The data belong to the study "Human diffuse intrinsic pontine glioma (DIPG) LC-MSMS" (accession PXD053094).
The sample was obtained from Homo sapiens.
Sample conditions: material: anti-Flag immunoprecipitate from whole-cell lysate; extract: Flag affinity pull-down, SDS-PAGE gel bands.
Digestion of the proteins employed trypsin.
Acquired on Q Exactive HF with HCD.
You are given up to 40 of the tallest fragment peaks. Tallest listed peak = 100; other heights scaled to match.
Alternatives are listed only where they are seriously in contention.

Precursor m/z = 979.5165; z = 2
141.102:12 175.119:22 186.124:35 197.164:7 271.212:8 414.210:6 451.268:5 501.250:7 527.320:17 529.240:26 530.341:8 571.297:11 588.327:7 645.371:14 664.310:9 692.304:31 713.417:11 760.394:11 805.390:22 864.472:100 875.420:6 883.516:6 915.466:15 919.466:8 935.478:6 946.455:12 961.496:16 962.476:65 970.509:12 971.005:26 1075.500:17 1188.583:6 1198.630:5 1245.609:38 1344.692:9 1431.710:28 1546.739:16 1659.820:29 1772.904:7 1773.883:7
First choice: [Carbamidomethyl]-KILDSVGIEADDDRLNK, 90%
Modified residues: carbamidomethylation on the N-terminus
Formula: C82H140N24O31
Calculated monoisotopic mass: 1957.0116 Da
Precursor error: +3.5 ppm
Explained intensity: 44%
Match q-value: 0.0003
Taxon: Homo sapiens
Labelled peaks: 186.12 [b1]; 271.21 [a2]; 527.32 [b4]; 530.34 [y4]; 645.37 [y5]; 713.42 [b6]; 760.39 [y6]; 875.42 [y7]; 883.52 [b8]; 946.46 [y8]; 970.51 [prec-H2O^2]; 971.01 [prec-NH3^2]; 1075.50 [y9]; 1188.58 [y10]; 1198.63 [b11]; 1245.61 [y11]; 1431.71 [y13]; 1546.74 [y14]; 1659.82 [y15]; 1772.90 [y16]